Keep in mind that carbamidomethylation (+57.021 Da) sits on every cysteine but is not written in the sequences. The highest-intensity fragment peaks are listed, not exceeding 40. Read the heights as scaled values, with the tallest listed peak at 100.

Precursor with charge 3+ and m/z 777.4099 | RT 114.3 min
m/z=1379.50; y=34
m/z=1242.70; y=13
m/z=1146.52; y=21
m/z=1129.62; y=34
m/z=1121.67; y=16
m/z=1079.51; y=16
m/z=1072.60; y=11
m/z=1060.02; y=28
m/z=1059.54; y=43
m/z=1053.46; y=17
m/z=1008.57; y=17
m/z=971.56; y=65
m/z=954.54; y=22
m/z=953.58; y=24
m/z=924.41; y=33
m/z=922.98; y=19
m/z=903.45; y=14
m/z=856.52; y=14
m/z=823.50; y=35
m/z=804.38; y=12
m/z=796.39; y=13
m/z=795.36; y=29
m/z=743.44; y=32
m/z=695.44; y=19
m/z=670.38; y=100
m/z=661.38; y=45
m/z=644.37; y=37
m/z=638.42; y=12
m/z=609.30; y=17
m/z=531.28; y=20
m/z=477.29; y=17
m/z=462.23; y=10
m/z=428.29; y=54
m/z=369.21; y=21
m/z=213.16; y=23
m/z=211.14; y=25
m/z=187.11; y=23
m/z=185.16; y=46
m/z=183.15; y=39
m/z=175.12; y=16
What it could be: {"IVSWSQAGVEPSIMGAGPIPAIK, carrying a sodium ion in place of a proton (+21.982 Da) at an undetermined site": 0.40}
Assigned peaks: {"428.29": "y4", "638.42": "y6", "695.44": "y7", "823.50": "y9", "954.54": "y10", "922.98": "y19 2+", "1059.54": "y21 2+", "213.16": "b2", "1079.51": "b10", "185.16": "a2"}

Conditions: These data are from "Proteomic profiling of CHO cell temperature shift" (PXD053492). The sample derives from Cricetulus griseus. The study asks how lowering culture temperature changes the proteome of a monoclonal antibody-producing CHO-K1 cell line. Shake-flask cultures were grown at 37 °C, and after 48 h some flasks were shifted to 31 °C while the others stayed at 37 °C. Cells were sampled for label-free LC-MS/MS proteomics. The proteins were cleaved with trypsin. MS/MS on Orbitrap Eclipse, fragmentation by HCD.